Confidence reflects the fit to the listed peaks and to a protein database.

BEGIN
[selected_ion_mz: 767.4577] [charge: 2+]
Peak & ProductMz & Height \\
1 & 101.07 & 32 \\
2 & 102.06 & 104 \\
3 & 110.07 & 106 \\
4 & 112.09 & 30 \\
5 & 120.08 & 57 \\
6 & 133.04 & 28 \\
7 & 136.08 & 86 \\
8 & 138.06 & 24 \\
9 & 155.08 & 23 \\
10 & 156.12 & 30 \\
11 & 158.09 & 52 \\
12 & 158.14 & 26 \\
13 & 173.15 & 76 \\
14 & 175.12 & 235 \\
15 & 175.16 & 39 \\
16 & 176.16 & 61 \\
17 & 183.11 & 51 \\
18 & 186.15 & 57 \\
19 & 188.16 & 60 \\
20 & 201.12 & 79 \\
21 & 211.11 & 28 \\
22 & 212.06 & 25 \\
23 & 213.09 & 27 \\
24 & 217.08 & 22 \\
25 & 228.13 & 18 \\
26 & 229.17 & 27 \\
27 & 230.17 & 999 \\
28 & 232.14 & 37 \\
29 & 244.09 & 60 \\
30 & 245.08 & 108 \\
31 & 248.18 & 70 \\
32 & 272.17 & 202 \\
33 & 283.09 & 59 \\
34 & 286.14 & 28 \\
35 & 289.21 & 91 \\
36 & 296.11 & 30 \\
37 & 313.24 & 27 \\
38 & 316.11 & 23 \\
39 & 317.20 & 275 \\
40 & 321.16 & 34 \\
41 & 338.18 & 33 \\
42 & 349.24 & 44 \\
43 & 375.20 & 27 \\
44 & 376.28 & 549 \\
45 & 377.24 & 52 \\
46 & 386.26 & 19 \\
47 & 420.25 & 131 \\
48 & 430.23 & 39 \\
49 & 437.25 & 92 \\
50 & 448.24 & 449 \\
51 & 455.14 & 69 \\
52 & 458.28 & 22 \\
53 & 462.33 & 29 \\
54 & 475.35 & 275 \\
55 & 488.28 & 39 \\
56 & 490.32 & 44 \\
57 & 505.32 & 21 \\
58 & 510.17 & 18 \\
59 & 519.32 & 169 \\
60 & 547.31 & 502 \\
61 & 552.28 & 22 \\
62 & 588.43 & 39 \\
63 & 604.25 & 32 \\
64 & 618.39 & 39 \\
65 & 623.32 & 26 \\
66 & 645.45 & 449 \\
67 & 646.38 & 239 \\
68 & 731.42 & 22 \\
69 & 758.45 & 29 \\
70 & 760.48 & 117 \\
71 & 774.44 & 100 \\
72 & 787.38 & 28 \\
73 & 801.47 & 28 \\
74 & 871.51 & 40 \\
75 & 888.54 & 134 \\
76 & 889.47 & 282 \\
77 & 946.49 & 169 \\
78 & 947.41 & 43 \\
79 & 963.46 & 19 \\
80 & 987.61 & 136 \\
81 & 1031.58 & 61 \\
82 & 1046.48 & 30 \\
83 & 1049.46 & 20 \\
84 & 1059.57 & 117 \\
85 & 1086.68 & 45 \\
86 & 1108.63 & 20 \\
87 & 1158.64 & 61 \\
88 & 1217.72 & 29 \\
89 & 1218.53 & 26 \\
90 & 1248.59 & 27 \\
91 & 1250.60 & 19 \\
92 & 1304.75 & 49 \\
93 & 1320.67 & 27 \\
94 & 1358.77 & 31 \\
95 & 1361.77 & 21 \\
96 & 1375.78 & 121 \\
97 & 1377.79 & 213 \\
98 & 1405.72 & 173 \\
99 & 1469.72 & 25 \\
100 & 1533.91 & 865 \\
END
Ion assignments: y1 at 376.28, y2 at 475.35, y3 at 588.43, y4 at 645.45, y5 at 760.48, y6 at 888.54, y7 at 987.61, y8 at 1086.68, y9 at 1217.72, b1 at 317.20, b2 at 448.24, b3 at 547.31, b4 at 646.38, b5 at 774.44, b6 at 889.47, b7 at 946.49, b8 at 1059.57, b9 at 1158.64, y6-NH3 at 871.51, b2-H2O at 430.23, a1 at 289.21, a2 at 420.25, a3 at 519.32, a4 at 618.39, a8 at 1031.58, p-H2O++ at 758.45, p at 1533.91, internal-VQ at 228.13, internal-QD at 244.09, internal-DGI at 286.14, imm Q at 101.07, intact tag at 230.17
Top hit: (+229.16)-SMVVQDGIVK(+229.16)
Confidence in the match: secure, 99%
Alternative assignments: none in contention
Molecular formula: C62[13C]8H122N14[15N]2O19S; Calculated monoisotopic mass: 1532.9002 Da; Error: +0.4 ppm; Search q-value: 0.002; Source protein: Peroxiredoxin-5, mitochondrial (PRDX5, P30044); Protein positions: 182-191; Species: Homo sapiens; Precursor neutral mass: 1532.901 Da

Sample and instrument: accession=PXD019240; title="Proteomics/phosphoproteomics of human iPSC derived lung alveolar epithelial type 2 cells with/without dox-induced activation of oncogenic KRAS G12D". The sample material stems from Homo sapiens. The sample: strain: iPSC line with NKX2-1 GFP and SFTPC tdTomato reporters; material: iPSC-derived alveolar epithelial type 2 cells; genotype: doxycycline-inducible KRAS G12D in AAVS1; extract: whole proteome; tmt mix: doxycycline vs vehicle. Peptides were produced with trypsin as the protease. Measured on Q Exactive HF-X. The peak lists were processed by MaxQuant, which moves fragments of known charge to their 1+ m/z.